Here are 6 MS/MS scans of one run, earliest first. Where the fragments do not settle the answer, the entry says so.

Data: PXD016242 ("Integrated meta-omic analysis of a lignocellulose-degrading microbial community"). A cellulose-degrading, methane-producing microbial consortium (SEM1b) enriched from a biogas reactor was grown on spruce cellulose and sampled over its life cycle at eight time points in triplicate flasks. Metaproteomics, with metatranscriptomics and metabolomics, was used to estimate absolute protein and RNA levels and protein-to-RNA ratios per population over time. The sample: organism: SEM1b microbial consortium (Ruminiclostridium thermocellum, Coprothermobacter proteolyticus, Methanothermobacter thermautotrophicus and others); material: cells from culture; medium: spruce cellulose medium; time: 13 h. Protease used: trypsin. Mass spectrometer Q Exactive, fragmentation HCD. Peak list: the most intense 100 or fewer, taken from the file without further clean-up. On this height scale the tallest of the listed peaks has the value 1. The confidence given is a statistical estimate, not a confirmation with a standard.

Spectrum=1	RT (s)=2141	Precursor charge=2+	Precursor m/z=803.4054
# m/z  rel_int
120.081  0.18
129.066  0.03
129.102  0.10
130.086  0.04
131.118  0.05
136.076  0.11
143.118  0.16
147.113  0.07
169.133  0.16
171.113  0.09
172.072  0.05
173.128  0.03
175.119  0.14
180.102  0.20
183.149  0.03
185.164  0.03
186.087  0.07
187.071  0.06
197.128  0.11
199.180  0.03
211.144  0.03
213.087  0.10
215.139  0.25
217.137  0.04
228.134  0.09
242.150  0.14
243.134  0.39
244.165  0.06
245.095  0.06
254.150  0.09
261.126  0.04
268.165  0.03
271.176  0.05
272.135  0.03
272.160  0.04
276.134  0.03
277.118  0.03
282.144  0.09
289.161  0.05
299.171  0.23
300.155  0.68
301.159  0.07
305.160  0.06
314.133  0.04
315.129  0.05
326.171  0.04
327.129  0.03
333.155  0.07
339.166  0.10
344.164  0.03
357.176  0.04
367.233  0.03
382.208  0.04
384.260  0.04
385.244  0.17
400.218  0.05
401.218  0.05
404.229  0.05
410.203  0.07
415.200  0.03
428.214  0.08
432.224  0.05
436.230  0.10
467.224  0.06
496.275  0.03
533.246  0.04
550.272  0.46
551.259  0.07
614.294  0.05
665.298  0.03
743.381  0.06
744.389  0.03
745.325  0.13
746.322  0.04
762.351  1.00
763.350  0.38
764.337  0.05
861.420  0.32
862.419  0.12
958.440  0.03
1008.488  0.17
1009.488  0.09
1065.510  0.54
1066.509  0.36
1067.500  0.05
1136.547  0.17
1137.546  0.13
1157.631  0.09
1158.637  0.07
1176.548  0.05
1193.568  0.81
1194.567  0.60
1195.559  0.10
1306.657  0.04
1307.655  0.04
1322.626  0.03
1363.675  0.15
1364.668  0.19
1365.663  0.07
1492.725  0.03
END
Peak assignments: y1 +R = 175.119, y2 +N = 289.161, y3 +F = 436.230, y4 +N = 550.272, y5 +D = 665.298, y6 +P = 762.351, y7 +V = 861.420, y8 +F = 1008.488, y9 +G = 1065.510, y10 +A = 1136.547, y11 +G = 1193.568, y12 +I = 1306.657, y13 +G = 1363.675, y14 +Q[+0.9840] = 1492.725, b2 +IQ[+0.9840] = 243.134, b3 +G = 300.155, y2-NH3 = 272.135, y4-NH3 = 533.246, y6-NH3 = 745.325, y11-NH3 = 1176.548, b3-H2O = 282.144, a2 = 215.139, a3 = 272.160, int GA = 129.066, int GI-CO = 143.118, int VP-CO = 169.133, int GI = 171.113, int GAG = 186.087, int Q[+0.9840]G = 187.071, int VP = 197.128, int PD = 213.087, int GIG = 228.134, int IGA = 242.150, int AGF = 276.134, int GIGA = 299.171, int PDN = 327.129, int GAGF = 333.155, int Q[+0.9840]GIG = 357.176, int GFVP = 401.218, immonium F = 120.081, b3 13C = 301.159, y6 13C = 763.350, y7 13C = 862.419, y8 13C = 1009.488, y9 13C = 1066.509, y10 13C = 1137.546, y11 13C = 1194.567, y12 13C = 1307.655, y13 13C = 1364.668, y13 13C2 = 1365.663
Peptide call: IQ[+0.9840]GIGAGFVPDNFNR
Reliability: high, 98%
Molecular formula: C72H108N20O22 | Monoisotopic mass: 1604.7947 Da | From protein: Cysteine synthase (Cthe_1840, A3DGI2) | Species: Acetivibrio thermocellus

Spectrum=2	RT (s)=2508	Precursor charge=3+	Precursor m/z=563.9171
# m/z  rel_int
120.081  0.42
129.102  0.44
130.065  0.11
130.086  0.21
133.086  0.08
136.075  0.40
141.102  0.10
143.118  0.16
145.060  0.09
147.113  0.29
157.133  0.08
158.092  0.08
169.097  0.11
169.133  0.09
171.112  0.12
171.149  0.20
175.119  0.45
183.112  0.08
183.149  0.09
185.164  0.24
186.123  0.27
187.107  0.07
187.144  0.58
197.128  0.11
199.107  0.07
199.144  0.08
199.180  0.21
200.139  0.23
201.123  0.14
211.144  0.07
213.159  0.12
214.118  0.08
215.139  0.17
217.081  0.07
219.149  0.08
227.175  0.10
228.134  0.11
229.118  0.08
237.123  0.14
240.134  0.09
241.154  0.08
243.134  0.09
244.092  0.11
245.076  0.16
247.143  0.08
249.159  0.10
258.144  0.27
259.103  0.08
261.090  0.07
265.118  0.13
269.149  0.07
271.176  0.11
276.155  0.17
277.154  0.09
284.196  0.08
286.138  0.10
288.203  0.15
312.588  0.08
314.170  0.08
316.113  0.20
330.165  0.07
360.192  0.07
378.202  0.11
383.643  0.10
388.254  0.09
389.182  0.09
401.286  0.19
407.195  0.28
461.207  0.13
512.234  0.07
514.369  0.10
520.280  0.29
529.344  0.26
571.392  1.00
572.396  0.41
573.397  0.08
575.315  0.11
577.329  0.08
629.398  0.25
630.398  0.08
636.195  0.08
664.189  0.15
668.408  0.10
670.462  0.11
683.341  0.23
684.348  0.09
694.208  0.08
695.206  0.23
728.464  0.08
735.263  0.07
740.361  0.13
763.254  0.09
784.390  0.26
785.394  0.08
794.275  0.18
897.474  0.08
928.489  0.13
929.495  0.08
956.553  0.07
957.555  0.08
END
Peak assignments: y1 +K = 147.113, y2 +E = 276.155, y3 +M = 407.195, y4 +L = 520.280, y5 +Y = 683.341, y6 +T = 784.390, y7 +I = 897.474, b2 +SG = 145.060, b3 +N = 259.103, y1-H2O = 129.102, y1-NH3 = 130.086, y2-H2O = 258.144, y3-H2O = 389.182, immonium Y = 136.075, y5 13C = 684.348, y6 13C = 785.394
Peptide call: SGNVDPAVITYLMEK, carrying an iron(III) ion in place of three protons (+52.911 Da) at an undetermined site
Reliability: fairly high, 90%
From protein: Acetate kinase (ackA, O52594) | Species: Acetivibrio thermocellus

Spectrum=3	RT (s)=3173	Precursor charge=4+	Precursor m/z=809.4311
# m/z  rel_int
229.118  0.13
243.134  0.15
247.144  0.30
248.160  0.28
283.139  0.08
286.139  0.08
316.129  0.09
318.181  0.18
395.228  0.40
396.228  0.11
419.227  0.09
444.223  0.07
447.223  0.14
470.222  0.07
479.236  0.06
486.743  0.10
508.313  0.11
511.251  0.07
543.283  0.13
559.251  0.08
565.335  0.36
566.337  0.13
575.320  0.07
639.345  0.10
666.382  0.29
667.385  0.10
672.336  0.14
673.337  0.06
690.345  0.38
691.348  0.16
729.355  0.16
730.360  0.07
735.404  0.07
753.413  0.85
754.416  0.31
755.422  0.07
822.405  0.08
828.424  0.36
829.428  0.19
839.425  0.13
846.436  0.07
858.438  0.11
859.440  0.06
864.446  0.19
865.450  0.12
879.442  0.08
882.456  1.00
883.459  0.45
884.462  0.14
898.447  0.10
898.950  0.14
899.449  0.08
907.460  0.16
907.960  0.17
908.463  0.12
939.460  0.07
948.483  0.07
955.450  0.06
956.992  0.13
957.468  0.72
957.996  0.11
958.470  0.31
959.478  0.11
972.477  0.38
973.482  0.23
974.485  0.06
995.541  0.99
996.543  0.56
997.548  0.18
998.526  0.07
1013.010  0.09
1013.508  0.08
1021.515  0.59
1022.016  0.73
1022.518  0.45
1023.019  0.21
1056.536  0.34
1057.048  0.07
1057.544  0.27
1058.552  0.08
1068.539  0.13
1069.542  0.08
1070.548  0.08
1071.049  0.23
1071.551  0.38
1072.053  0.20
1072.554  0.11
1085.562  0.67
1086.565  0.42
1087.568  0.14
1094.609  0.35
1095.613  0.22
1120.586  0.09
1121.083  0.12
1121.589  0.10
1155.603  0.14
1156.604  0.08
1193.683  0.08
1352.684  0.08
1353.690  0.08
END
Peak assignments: y2 +TK = 248.160, y3 +F = 395.228, y4 +L = 508.313, y5 +G = 565.335, y6 +T = 666.382, y7 +S = 753.413, y8 +E = 882.456, y9 +I = 995.541, y10 +V = 1094.609, y11 +V = 1193.683, b2 +VF = 247.144, b3 +A = 318.181, b4 +E = 447.223, b5 +K = 575.320, b6 +D = 690.345, b8 +PA = 858.438, b9 +N = 972.477, b9(2+) = 486.743, b10 +I = 1085.562, b10(2+) = 543.283, b14(2+) = 822.405, b16(2+) +LG = 907.460, b17(2+) +V = 956.992, b18(2+) +E = 1021.515, b19(2+) +V = 1071.049, b20(2+) +V = 1120.586, y7-H2O = 735.404, y8-H2O = 864.446, b6-H2O = 672.336, b9-NH3 = 955.450, b10-NH3 = 1068.539, b16-H2O(2+) = 898.447, b16-NH3(2+) = 898.950, b17-NH3(2+) = 948.483, b18-NH3(2+) = 1013.010, a4 = 419.227, int DL = 229.118, int IE = 243.134, int PAN = 283.139, int DLG = 286.139, int PW[+31.9898] = 316.129, int PW[+31.9898]K = 444.223, int EKDP = 470.222, int PW[+31.9898]KD = 559.251, int PW[+31.9898]KDLG = 729.355, y3 13C = 396.228, y5 13C = 566.337, y6 13C = 667.385, b6-H2O 13C = 673.337, b6 13C = 691.348, int PW[+31.9898]KDLG 13C = 730.360, y7 13C = 754.416, y7 13C2 = 755.422, b8 13C = 859.440, y8-H2O 13C = 865.450, y8 13C = 883.459, y8 13C2 = 884.462, b16-NH3(2+) 13C = 899.449, b16(2+) 13C = 907.960, b16(2+) 13C2 = 908.463, b9 13C = 973.482, b9 13C2 = 974.485, y9 13C = 996.543, y9 13C2 = 997.548, b18-NH3(2+) 13C = 1013.508, b18(2+) 13C = 1022.016, b18(2+) 13C2 = 1022.518, b18(2+) 13C3 = 1023.019, b10-NH3 13C = 1069.542, b10-NH3 13C2 = 1070.548, b19(2+) 13C = 1071.551, b19(2+) 13C2 = 1072.053, b19(2+) 13C3 = 1072.554, b10 13C = 1086.565, b10 13C2 = 1087.568, y10 13C = 1095.613, b20(2+) 13C = 1121.083, b20(2+) 13C2 = 1121.589
Peptide call: VFAEKDPANIPW[+31.9898]KDLGVEVVIESTGLFTK
Reliability: fairly high, 85%
Molecular formula: C149H232N34O46 | Monoisotopic mass: 3233.6860 Da | From protein: Glyceraldehyde-3-phosphate dehydrogenase (gap, B5Y8H9) | Species: Coprothermobacter proteolyticus

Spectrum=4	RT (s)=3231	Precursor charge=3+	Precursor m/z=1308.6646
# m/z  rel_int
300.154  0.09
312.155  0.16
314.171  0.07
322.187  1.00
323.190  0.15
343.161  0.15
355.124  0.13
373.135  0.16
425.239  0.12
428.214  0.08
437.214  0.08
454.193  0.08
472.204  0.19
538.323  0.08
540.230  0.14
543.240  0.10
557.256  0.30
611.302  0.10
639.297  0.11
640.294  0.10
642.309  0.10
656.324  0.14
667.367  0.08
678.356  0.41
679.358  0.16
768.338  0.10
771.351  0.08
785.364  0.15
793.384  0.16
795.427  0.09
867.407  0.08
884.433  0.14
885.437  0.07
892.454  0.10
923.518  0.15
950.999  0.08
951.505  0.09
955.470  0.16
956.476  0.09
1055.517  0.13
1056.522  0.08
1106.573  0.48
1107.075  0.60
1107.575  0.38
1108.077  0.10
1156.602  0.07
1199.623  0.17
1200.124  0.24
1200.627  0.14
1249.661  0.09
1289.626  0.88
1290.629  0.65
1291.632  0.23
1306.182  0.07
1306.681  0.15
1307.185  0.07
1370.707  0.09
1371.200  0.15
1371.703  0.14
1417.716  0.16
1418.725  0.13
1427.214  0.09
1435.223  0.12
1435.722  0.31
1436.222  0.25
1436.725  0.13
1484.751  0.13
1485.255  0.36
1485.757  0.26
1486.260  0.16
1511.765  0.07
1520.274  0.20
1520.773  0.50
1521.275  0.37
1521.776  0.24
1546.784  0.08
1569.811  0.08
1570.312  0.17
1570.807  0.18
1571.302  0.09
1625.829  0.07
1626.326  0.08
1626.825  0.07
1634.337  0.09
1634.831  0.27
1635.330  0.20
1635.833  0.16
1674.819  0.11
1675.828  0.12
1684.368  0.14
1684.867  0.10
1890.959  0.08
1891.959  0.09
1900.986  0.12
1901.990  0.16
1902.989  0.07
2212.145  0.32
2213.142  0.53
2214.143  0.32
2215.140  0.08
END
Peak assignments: y2 +FR = 322.187, y3 +D = 437.214, y5 +QI = 678.356, y6 +D = 793.384, y7 +V = 892.454, y8 +Y = 1055.517, y10 +PH = 1289.626, y11 +K = 1417.716, y13 +EQ = 1674.819, y15 +LL = 1900.986, y15(2+) = 950.999, y18 +PVD = 2212.145, y18(2+) = 1106.573, y20(2+) +SV = 1199.623, y22(2+) +NV = 1306.182, y23(2+) +E = 1370.707, y24(2+) +E = 1435.223, y25(2+) +V = 1484.751, y26(2+) +A = 1520.274, y27(2+) +V = 1569.811, y28(2+) +E = 1634.337, b3 +ALE = 314.171, b4 +N = 428.214, b5 +E = 557.256, b6 +V = 656.324, b7 +E = 785.364, b8 +V = 884.433, b9 +A = 955.470, y26-NH3(2+) = 1511.765, y28-NH3(2+) = 1625.829, b5-NH3 = 540.230, b6-NH3 = 639.297, b7-NH3 = 768.338, b8-NH3 = 867.407, int EVA = 300.154, int PVD = 312.155, int NEV = 343.161, int ENE-H2O = 355.124, int ENE = 373.135, int PVDL = 425.239, int ENEV = 472.204, int PVDLL = 538.323, int PVDLLE = 667.367, y2 13C = 323.190, y5 13C = 679.358, b8 13C = 885.437, y15(2+) 13C = 951.505, b9 13C = 956.476, y8 13C = 1056.522, y18(2+) 13C = 1107.075, y18(2+) 13C2 = 1107.575, y18(2+) 13C3 = 1108.077, y20(2+) 13C = 1200.124, y20(2+) 13C2 = 1200.627, y10 13C = 1290.629, y10 13C2 = 1291.632, y22(2+) 13C = 1306.681, y22(2+) 13C2 = 1307.185, y23(2+) 13C = 1371.200, y23(2+) 13C2 = 1371.703, y11 13C = 1418.725, y24(2+) 13C = 1435.722, y24(2+) 13C2 = 1436.222, y24(2+) 13C3 = 1436.725, y25(2+) 13C = 1485.255, y25(2+) 13C2 = 1485.757, y25(2+) 13C3 = 1486.260, y26(2+) 13C = 1520.773, y26(2+) 13C2 = 1521.275, y26(2+) 13C3 = 1521.776, y27(2+) 13C = 1570.312, y27(2+) 13C2 = 1570.807, y27(2+) 13C3 = 1571.302, y28-NH3(2+) 13C = 1626.326, y28-NH3(2+) 13C2 = 1626.825, y28(2+) 13C = 1634.831, y28(2+) 13C2 = 1635.330, y28(2+) 13C3 = 1635.833, y13 13C = 1675.828, y15 13C = 1901.990, y15 13C2 = 1902.989, y18 13C = 2213.142, y18 13C2 = 2214.143, y18 13C3 = 2215.140
Peptide call: ALENEVEVAVEENVSVPVDLLEQKPHYVDQIDFR picked at isotope +1
Reliability: fairly high, 85%
Molecular formula: C174H272N44O59 | Monoisotopic mass: 3921.9636 Da | From protein: Probable butyrate kinase (buk, B5Y8N0) | Species: Coprothermobacter proteolyticus

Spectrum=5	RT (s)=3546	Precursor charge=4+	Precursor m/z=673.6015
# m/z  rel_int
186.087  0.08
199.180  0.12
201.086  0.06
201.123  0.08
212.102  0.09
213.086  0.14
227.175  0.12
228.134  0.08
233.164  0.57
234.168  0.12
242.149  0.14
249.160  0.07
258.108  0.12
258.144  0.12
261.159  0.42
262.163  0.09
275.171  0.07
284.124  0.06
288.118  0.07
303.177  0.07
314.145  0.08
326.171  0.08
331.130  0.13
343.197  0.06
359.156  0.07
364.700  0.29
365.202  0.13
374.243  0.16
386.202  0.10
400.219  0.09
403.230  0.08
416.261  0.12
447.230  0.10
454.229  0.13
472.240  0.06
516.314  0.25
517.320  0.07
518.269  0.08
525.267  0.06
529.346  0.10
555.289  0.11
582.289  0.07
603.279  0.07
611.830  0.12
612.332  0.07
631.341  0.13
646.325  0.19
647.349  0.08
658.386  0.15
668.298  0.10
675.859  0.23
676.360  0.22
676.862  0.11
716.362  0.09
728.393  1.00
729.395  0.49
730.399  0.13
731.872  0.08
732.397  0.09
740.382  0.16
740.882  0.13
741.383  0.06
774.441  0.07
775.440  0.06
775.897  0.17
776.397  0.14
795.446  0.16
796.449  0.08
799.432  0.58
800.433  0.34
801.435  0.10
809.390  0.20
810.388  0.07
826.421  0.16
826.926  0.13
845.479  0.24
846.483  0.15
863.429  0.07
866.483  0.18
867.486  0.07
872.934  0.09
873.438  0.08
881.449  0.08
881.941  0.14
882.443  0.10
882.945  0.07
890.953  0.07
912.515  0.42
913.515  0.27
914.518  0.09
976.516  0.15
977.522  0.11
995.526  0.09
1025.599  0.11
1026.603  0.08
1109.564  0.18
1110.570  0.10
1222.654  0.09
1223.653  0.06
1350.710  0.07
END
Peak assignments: y2 +QR = 303.177, y3 +L = 416.261, y4 +I = 529.346, y9 = 1109.564, y9(2+) = 555.289, y10 +L = 1222.654, y10(2+) = 611.830, y11(2+) +A = 647.349, y12 +G = 1350.710, y12(2+) = 675.859, y13(2+) +E = 740.382, y14(2+) +A = 775.897, y15(2+) +T = 826.421, b2 +NA = 186.087, b3 +Q = 314.145, y13-NH3(2+) = 731.872, y16-H2O(2+) = 881.449, y16-NH3(2+) = 881.941, b7-H2O = 668.298, int GAL = 242.149, int AEG = 258.108, int GIS = 258.144, int IQT = 343.197, int TAEG = 359.156, y10(2+) 13C = 612.332, y12(2+) 13C = 676.360, y12(2+) 13C2 = 676.862, y13(2+) 13C = 740.882, y13(2+) 13C2 = 741.383, y14(2+) 13C = 776.397, y15(2+) 13C = 826.926, y16-NH3(2+) 13C = 882.443, y16-NH3(2+) 13C2 = 882.945, y9 13C = 1110.570, y10 13C = 1223.653
Peptide call: NAQDGISLIQTAEGALDEAH[+57.0215]AILQR
Reliability: medium, 65%

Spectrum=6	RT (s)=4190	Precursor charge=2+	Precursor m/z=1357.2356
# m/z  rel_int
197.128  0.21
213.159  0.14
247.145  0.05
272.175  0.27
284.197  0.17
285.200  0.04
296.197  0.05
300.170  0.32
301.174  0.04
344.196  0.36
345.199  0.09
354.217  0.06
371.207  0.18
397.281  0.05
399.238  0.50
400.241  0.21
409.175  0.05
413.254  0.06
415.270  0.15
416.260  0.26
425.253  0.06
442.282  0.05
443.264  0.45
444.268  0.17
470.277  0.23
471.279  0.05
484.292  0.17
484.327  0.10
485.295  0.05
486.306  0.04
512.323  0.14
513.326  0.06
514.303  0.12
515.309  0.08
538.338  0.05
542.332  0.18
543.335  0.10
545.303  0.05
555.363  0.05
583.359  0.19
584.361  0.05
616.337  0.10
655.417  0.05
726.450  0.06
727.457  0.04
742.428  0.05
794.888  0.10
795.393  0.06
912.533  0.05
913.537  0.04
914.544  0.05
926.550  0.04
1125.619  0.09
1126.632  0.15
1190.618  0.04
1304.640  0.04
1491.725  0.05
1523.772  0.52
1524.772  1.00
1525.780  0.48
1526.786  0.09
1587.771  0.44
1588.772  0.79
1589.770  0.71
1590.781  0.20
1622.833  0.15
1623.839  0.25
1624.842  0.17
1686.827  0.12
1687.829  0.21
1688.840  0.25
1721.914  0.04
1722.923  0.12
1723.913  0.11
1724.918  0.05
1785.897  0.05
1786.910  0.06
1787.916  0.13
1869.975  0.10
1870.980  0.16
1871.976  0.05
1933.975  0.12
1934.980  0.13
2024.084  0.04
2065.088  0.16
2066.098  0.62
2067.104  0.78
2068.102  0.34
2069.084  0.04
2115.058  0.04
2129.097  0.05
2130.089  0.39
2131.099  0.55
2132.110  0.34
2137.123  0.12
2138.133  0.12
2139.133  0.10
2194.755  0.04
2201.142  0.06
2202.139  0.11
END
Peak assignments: y4 = 416.260, y5 +E = 545.303, y6 +A = 616.337, y12 = 1304.640, y15 +PGE = 1587.771, y16 +V = 1686.827, y17 +V = 1785.897, y20 +PVF = 2129.097, b2 +VL = 213.159, b3 +W = 399.238, b4 +I = 512.323, b5 +A = 583.359, b8 +PVF = 926.550, y11-CH4SO = 1125.619, y15-CH4SO = 1523.772, y16-CH4SO = 1622.833, y17-CH4SO = 1721.914, y20-CH4SO = 2065.088, a4 = 484.327, a5 = 555.363, b3 13C = 400.241, b4 13C = 513.326, b5 13C = 584.361, y11-CH4SO 13C = 1126.632, y15-CH4SO 13C = 1524.772, y15-CH4SO 13C2 = 1525.780, y15-CH4SO 13C3 = 1526.786, y15 13C = 1588.772, y15 13C2 = 1589.770, y15 13C3 = 1590.781, y16-CH4SO 13C = 1623.839, y16-CH4SO 13C2 = 1624.842, y16 13C = 1687.829, y16 13C2 = 1688.840, y17-CH4SO 13C = 1722.923, y17-CH4SO 13C2 = 1723.913, y17-CH4SO 13C3 = 1724.918, y17 13C = 1786.910, y17 13C2 = 1787.916, y20-CH4SO 13C = 2066.098, y20-CH4SO 13C2 = 2067.104, y20-CH4SO 13C3 = 2068.102, y20 13C = 2130.089, y20 13C2 = 2131.099, y20 13C3 = 2132.110
Peptide call: VLWIAPVFVVPGEDEM[+15.9949]LALAEGALR picked at isotope +2
Reliability: high, 99%
Molecular formula: C126H199N29O35S | Monoisotopic mass: 2710.4404 Da | From protein: Probable butyrate kinase (buk, B5Y8N2) | Species: Coprothermobacter proteolyticus